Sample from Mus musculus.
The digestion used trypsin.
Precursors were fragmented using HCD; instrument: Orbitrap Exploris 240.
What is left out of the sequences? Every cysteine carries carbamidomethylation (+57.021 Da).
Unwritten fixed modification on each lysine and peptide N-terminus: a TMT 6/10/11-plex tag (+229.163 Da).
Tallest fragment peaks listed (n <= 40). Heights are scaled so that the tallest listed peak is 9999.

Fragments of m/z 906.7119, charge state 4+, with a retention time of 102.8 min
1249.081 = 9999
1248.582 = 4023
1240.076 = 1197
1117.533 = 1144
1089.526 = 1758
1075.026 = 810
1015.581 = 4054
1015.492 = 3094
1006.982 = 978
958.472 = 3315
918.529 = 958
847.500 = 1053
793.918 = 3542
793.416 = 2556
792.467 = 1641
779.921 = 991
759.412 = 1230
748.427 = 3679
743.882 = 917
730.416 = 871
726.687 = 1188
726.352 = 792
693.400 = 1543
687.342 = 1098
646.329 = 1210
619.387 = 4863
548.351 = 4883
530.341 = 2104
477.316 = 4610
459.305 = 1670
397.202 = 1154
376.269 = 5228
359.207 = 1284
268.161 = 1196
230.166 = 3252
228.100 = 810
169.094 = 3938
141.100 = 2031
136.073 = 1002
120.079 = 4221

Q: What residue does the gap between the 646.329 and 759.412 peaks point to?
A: The separation is 113.083, consistent with leucine or isoleucine (L/I) at residue mass 113.084.

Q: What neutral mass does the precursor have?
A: 3622.818 Da, where the mass equals 4 times (m/z − 1.00728).

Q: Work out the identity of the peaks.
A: y1 (376.269); y2 (477.316); y3 (548.351); y4 (619.387); y5 (748.427); y6 (847.500); y7 (918.529); y8 (1015.581); b1 (359.207); b3 (646.329); b4 (759.412); b7 (1089.526); b9^2+ (687.342); b10^2+ (743.882); b11^2+ (793.416); b14^2+ (958.472); b15^2+ (1015.492); b17^2+ (1117.533); b19^2+ (1248.582); y2-H2O (459.305); y3-H2O (530.341); y5-H2O (730.416); b15-NH3^2+ (1006.982); b19-NH3^2+ (1240.076); internal-PA-CO (141.100); internal-PA (169.094); internal-PAV (268.161); internal-DLPA (397.202); immonium F (120.079); tag ion (230.166); b11^2+ iso1 (793.918); b19^2+ iso1 (1249.081)

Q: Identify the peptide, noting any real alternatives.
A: ETWLSENQRLVSQDNFGFDLPAVEAATK
Assignment confidence: firm, 99%
Also possible: n/a

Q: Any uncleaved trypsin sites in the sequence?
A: 1 skipped, after R9.

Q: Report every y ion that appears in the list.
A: y1, y2, y3, y4, y5, y6, y7 and y8.

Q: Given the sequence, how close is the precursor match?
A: Expected m/z 906.7241; deviation -13.5 ppm.